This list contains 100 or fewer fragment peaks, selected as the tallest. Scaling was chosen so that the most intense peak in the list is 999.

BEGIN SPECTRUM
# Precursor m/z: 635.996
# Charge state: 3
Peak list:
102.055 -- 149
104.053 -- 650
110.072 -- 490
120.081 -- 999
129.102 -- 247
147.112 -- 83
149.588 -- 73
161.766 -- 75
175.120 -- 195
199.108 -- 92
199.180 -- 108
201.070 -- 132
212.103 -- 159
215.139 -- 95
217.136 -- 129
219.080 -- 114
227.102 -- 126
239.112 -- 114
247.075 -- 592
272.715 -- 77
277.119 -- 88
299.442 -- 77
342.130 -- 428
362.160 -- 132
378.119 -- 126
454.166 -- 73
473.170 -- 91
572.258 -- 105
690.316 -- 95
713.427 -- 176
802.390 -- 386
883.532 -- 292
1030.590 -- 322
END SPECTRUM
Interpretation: MDMLFTHFGLSGPAILR
Confidence: strong, 90%
PTMs: none
Molecular formula: C87H136N22O22S2
Share of listed intensity explained: 57%
Backbone bonds with an ion: 6 of 16
Protein match: Uncharacterized protein YtfP (ytfP, Q795R8)
Residues: 236-252
Organism: Bacillus subtilis
Measured neutral mass: 1904.966 Da
Order not fixed by the main ion series: M1-D2, L4-H7, G9-L10, S11-L16
Matched peaks:
- 175.120: y1
- 713.427: y7
- 883.532: y9
- 1030.590: y10
- 247.075: b2
- 378.119: b3
- 219.080: a2
- 239.112: TH internal
- 104.053: imm(M)
- 110.072: imm(H)
- 120.081: imm(F)

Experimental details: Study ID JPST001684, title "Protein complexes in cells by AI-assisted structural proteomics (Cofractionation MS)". The sample comes from Bacillus subtilis subsp. subtilis str. 168. Sample conditions: strain: 168. Enzyme used for proteolysis: trypsin. The measurements were made on Q Exactive.